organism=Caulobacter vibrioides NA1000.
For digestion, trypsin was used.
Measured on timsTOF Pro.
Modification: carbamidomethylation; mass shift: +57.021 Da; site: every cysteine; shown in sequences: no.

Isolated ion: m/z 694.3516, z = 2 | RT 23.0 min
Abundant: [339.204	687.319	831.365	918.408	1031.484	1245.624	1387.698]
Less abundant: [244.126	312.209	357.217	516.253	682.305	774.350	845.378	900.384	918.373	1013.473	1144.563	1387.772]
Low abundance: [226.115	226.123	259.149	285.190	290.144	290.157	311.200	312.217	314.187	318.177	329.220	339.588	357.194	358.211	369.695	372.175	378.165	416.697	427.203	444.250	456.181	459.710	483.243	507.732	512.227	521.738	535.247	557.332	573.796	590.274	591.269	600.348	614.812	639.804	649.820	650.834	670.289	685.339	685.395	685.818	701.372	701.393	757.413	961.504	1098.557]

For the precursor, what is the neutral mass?
In daltons, 1386.689, from (m/z − 1.00728) × 2.

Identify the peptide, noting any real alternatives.
AATILSGSPYHRD
Reliability: 99%
Could also be: none close

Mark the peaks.
226.115	b3-H2O
244.126	b3
290.144	y2
329.220	a4
339.204	b4-H2O
357.217	b4
427.203	y3
459.710	y8++
507.732	y9-NH3++
516.253	y9++
557.332	b6
590.274	y4
614.812	y11-NH3++
649.820	y12-H2O++
670.289	y5-NH3
685.339	prec-H2O++
687.319	y5
701.372	b8
774.350	y6
831.365	y7
900.384	y8-H2O
918.408	y8
961.504	b10
1013.473	y9-H2O
1031.484	y9
1098.557	b11
1144.563	y10
1245.624	y11
1387.698	prec

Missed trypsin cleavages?
1, on the C-terminal side of R12.